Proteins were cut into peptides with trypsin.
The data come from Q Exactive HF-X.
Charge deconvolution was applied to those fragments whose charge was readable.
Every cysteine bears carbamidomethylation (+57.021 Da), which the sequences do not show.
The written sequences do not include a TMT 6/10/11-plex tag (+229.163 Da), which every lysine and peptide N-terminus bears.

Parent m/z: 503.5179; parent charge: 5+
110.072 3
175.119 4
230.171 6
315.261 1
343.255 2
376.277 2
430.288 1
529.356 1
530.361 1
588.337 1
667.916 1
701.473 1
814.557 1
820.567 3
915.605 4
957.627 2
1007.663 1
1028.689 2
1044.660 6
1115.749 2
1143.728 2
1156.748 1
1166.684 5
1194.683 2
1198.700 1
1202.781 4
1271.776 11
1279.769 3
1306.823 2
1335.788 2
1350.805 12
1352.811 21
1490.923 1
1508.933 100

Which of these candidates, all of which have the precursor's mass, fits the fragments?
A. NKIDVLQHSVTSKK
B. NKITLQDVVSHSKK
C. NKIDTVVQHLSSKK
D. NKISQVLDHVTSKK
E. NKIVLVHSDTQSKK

Option B.

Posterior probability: 0.99
Assignments: y1 = 376.277, y3 = 820.567, y4 = 957.627, y5 = 1044.660, y6 = 1143.728, b2 = 701.473, b3 = 814.557, b4 = 915.605, b5 = 1028.689, b6 = 1156.748, b7 = 1271.776, Imm-H = 110.072, intact tag = 230.171